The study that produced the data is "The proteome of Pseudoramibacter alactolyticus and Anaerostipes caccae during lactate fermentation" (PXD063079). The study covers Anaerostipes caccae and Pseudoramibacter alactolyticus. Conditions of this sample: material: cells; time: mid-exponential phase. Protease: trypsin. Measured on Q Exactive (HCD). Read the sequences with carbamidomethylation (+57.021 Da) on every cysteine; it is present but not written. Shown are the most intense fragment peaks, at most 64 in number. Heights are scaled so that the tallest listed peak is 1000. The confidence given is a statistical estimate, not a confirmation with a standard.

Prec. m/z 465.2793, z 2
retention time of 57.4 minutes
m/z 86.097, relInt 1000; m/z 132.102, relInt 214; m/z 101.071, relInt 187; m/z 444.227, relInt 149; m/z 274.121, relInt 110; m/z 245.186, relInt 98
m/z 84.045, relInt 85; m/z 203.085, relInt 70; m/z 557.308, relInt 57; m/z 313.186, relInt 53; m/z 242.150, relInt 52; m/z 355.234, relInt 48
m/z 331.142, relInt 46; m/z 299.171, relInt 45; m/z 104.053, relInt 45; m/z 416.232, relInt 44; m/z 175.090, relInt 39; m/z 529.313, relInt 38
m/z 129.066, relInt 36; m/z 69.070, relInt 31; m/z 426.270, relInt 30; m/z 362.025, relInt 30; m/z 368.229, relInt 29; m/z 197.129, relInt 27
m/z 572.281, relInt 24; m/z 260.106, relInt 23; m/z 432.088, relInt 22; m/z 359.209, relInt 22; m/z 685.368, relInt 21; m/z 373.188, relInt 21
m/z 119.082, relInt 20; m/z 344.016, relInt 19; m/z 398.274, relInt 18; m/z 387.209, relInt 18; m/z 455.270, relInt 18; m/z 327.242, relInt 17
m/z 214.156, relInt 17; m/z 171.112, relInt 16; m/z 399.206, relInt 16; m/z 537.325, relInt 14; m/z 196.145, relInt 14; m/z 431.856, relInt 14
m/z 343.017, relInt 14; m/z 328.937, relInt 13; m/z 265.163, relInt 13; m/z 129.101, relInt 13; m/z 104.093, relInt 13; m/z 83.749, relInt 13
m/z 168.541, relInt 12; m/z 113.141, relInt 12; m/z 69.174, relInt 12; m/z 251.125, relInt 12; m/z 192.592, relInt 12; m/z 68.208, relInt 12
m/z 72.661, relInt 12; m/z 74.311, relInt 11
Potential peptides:
#1 MAALGIQIL | 0.99
Chemical formula: C42H76N10O11S
Mass error: +2.7 ppm
Matched intensity: 79%
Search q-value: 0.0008
Organism: Pseudoramibacter alactolyticus
Order not shown by the fragments: M1-A2
Annotated peaks: 132.102 is y1+; 245.186 is y2+; 203.085 is b2+; 274.121 is b3+; 387.209 is b4+; 444.227 is b5+; 557.308 is b6+; 685.368 is b7+; 355.234 is y3-H2O+; 175.090 is a2+; 359.209 is a4+; 416.232 is a5+; 529.313 is a6+; 171.112 is internal LG; 214.156 is internal IQ-CO; 242.150 is internal IQ; 299.171 is internal GIQ; 313.186 is internal AALG; 84.045 is Imm-Q-NH3; 86.097 is Imm-L/I; 101.071 is Imm-Q; 104.053 is Imm-M